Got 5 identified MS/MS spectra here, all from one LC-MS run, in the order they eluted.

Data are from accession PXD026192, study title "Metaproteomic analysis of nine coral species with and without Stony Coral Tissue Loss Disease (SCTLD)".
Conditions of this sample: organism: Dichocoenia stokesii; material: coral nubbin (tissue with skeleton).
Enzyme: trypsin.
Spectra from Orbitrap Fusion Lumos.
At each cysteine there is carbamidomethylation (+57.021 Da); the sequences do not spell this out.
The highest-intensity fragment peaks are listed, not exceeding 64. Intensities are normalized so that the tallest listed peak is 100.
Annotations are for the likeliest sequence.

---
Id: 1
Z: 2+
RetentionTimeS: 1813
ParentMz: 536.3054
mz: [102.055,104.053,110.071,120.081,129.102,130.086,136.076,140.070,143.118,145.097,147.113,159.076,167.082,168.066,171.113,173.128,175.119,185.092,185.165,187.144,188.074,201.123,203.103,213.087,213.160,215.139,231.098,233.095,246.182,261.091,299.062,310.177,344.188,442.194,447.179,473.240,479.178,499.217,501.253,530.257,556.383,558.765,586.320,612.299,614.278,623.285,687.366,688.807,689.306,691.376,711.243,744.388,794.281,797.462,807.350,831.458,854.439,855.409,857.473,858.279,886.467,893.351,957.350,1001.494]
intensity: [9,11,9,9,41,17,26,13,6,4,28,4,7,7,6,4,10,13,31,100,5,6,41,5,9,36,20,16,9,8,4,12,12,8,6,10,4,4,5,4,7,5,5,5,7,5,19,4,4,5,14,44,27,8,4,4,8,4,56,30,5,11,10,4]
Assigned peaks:
147.113 y(1) +K
246.182 y(2) +V
687.366 y(6)
344.188 y(6)(2+)
744.388 y(7) +G
857.473 y(8) +L
215.139 b(2) +TI
129.102 y(1)-18
130.086 y(1)-17
187.144 a(2)
442.194 internal-PTEN
102.055 immonium E
Call: TILGPTENVK
Conf.: 85%

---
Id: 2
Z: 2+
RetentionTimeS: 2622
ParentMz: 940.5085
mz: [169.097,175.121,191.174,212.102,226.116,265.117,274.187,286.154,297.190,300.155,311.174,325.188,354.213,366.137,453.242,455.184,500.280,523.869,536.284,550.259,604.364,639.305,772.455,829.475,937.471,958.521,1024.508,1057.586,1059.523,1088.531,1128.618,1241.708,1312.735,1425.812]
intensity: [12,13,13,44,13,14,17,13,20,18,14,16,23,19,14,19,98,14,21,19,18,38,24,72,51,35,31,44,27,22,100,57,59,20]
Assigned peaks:
604.364 y(5)
772.455 y(7) +PA
829.475 y(8) +G
958.521 y(9) +E
1057.586 y(10) +V
1128.618 y(11) +A
1241.708 y(12) +I
1312.735 y(13) +A
1425.812 y(14) +L
455.184 b(6)
639.305 b(8) +LA
550.259 b(7)-18
169.097 internal-PA
212.102 internal-GPG
226.116 internal-AGP
297.190 internal-PAK
300.155 internal-AVE
325.188 internal-PGGL
354.213 internal-GPAK
Call: DAGPGGLAIAVEGPAKSEIK
Conf.: 90%

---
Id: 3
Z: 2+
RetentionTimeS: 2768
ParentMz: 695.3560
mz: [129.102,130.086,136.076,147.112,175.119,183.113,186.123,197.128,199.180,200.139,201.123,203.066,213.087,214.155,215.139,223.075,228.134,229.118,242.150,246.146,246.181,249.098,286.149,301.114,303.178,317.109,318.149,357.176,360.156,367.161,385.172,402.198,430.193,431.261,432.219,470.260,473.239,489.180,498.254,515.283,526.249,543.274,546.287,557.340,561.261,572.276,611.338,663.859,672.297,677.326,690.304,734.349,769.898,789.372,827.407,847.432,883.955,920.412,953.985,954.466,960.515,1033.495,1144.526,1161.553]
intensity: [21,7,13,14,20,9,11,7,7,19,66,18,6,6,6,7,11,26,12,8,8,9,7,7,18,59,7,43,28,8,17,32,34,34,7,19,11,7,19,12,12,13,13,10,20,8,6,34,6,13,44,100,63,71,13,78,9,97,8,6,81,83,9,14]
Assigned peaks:
147.112 y(1) +K
246.181 y(2) +V
431.261 y(4) +GQ
546.287 y(5) +D
677.326 y(6) +M
734.349 y(7) +G
847.432 y(8) +L
960.515 y(9) +L
203.066 b(2) +SD
317.109 b(3) +N
430.193 b(4) +I
543.274 b(5) +L
1144.526 b(11)
129.102 y(1)-18
130.086 y(1)-17
526.249 b(5)-17
402.198 a(4)
515.283 a(5)
301.114 internal-DGQ
Call: SDNILLGMDGQVK
Conf.: 99%

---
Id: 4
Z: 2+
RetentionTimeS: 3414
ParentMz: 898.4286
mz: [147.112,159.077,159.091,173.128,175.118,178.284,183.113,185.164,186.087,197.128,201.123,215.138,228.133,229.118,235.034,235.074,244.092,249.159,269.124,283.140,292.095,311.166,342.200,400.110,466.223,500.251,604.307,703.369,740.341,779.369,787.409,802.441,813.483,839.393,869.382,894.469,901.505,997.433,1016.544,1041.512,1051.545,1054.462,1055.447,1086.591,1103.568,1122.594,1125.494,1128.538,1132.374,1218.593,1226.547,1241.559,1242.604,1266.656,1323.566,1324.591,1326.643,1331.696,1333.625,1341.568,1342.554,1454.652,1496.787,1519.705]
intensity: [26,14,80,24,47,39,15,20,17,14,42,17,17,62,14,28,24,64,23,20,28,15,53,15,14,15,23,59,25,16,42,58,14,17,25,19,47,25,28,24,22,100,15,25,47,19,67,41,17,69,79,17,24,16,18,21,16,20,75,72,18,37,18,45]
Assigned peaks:
175.118 y(1) +R
740.341 y(6)
869.382 y(7) +E
997.433 y(8) +Q
1054.462 y(9) +G
1125.494 y(10) +A
1226.547 y(11) +T
1341.568 y(12) +D
1454.652 y(13) +L
229.118 b(2) +LD
342.200 b(3) +I
1323.566 y(12)-18
201.123 a(2)
Call: LDILDTAGQEEFSAMR
Conf.: 99%

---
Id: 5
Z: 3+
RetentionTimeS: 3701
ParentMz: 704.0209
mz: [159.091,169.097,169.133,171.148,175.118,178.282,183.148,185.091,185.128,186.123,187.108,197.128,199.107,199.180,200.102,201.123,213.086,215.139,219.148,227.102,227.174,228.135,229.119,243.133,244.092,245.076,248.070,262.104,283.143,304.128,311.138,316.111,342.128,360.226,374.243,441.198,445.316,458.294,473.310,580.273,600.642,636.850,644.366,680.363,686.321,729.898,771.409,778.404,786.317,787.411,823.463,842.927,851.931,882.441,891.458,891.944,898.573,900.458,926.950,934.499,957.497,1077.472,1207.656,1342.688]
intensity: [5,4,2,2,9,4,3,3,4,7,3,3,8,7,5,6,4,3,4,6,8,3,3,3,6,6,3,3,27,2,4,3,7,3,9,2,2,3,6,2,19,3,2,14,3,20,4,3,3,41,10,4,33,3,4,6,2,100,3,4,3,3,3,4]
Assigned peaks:
175.118 y(1) +R
636.850 y(10)(2+)
680.363 y(11)(2+) +S
729.898 y(12)(2+) +V
787.411 y(13)(2+) +D
851.931 y(14)(2+) +E
900.458 y(15)(2+) +P
600.642 y(15)(3+)
311.138 b(2) +FY
771.409 y(6)-17
1342.688 y(11)-17
778.404 y(13)-18(2+)
842.927 y(14)-18(2+)
891.458 y(15)-18(2+)
891.944 y(15)-17(2+)
283.143 a(2)
169.097 internal-VS-18
187.108 internal-VS
199.107 internal-PE-28
199.180 internal-LI-28
201.123 internal-VT
215.139 internal-EL-28
227.102 internal-PE
227.174 internal-LI
229.119 internal-EV
243.133 internal-EL
245.076 internal-ED
342.128 internal-PED
441.198 internal-PEDV
Call: FYPEDVSEELIQEVTRR
Conf.: 90%